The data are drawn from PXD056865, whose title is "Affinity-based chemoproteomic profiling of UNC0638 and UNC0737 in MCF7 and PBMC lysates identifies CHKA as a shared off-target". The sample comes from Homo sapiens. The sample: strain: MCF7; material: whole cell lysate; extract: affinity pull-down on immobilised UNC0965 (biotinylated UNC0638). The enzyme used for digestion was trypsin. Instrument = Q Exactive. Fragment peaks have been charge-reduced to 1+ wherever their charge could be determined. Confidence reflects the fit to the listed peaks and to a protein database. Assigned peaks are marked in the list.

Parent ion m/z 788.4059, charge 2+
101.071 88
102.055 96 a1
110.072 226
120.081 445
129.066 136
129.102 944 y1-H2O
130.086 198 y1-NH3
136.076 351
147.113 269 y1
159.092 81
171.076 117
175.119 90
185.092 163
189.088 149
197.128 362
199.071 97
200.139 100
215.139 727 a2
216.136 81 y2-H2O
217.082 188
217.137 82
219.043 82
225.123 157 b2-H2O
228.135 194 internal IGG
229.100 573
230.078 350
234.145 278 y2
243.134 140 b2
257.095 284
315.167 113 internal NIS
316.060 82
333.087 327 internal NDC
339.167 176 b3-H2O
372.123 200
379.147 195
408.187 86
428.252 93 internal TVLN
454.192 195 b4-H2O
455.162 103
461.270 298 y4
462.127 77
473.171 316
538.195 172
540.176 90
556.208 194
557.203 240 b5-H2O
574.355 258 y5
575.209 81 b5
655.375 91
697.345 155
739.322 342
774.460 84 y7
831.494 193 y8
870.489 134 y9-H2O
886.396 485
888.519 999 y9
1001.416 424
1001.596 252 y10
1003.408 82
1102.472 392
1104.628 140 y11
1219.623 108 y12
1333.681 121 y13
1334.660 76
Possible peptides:
#1 EINDCIGGTVLNISK - 99%
Share of listed intensity explained: 48%
Backbone bonds with an ion: 11 of 14
Organism: Homo sapiens